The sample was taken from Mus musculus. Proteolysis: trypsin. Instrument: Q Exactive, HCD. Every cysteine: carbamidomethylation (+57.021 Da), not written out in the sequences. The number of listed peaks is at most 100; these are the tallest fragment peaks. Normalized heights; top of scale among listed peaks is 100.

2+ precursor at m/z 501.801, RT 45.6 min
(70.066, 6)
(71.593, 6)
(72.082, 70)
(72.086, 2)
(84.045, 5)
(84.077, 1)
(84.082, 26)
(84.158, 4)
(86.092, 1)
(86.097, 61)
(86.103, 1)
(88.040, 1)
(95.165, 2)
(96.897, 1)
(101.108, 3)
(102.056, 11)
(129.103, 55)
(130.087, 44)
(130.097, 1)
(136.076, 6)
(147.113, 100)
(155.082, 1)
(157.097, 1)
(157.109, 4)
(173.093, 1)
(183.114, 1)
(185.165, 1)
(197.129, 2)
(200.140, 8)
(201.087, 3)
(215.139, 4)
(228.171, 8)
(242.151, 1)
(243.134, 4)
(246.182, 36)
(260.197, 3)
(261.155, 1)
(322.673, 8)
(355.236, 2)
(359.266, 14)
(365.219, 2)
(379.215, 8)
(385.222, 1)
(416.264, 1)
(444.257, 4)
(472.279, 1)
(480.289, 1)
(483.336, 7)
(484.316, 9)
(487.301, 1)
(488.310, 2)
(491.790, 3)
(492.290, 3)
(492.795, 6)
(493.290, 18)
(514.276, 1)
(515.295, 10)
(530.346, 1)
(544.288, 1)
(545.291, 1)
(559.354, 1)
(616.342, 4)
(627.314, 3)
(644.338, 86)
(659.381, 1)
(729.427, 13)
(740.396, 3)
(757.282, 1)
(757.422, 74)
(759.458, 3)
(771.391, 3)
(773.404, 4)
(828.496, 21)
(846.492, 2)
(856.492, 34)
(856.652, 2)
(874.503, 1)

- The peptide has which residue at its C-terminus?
  Lysine, symbol K.

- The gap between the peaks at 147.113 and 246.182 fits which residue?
  The separation is 99.069, consistent with valine (V) at residue mass 99.068.

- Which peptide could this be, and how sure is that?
  RSTVAQ[Deamidated]LVK (confidence 99%)

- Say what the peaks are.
  - immonium V, 72.082
- immonium K-NH3, 84.082
- immonium L/I, 86.097
- immonium K, 101.108
- y1-H2O, 129.103
- y1-NH3, 130.087
- y1, 147.113
- internal-AQ[Deamidated]-CO, 173.093
- internal-AQ[Deamidated], 201.087
- internal-Q[Deamidated]L-CO, 215.139
- y2-H2O, 228.171
- internal-Q[Deamidated]L, 243.134
- y2, 246.182
- b6 2+, 322.673
- y3, 359.266
- b7 2+, 379.215
- a4, 416.264
- b4, 444.257
- a5, 487.301
- y4, 488.310
- precursor-H2O 2+, 492.795
- precursor-NH3 2+, 493.290
- b5, 515.295
- a6, 616.342
- b6-NH3, 627.314
- b6, 644.338
- a7, 729.427
- b7-NH3, 740.396
- b7, 757.422
- y7, 759.458
- a8, 828.496
- y8, 846.492
- b8, 856.492

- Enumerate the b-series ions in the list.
  b4, b5, b6, b7 and b8.

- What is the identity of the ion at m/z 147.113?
  m/z 147.113 is identified as y1, representing the last residue (K), charge 1+.

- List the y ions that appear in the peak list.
  y1, y2, y3, y4, y7 and y8.